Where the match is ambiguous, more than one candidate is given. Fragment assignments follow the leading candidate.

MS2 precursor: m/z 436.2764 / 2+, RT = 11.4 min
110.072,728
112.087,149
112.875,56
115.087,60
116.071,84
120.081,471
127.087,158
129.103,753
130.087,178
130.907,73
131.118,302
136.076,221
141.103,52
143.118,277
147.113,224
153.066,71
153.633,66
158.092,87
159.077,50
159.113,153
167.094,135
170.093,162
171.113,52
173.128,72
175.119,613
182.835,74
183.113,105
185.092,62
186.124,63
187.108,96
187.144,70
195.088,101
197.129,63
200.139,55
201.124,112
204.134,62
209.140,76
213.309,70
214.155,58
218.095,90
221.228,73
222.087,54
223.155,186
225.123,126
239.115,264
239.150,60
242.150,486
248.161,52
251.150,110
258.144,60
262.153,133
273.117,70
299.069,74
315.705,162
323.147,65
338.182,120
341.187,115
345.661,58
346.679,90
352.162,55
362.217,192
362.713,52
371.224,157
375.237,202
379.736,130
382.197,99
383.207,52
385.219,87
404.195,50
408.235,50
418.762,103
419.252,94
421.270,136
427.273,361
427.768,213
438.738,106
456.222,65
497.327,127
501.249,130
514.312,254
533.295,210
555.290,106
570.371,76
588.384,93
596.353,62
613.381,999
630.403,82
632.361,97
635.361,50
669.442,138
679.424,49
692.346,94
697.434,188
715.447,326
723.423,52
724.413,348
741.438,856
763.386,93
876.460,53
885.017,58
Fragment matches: Imm-R-NH3 (112.09), y1-NH3 (158.09), y1 (175.12), a2 (214.16), b2-NH3 (225.12), b2 (242.15), y2 (262.15), y5^2 (315.71), y3 (375.24), parent-H2O^2 (427.27), parent-NH3^2 (427.77), b4 (497.33), y5-NH3 (613.38), y5 (630.40), a6 (669.44), b6-H2O (679.42), b6 (697.43)
Peptide matches:
1. QIRVLSR | 0.45
2. IQRVLSR | 0.35
The peaks leave doubt about the order of one residue pair.

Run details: Source organism: Saccharomyces cerevisiae. Proteolysis: trypsin. Instrument and fragmentation method: Q Exactive HF, HCD.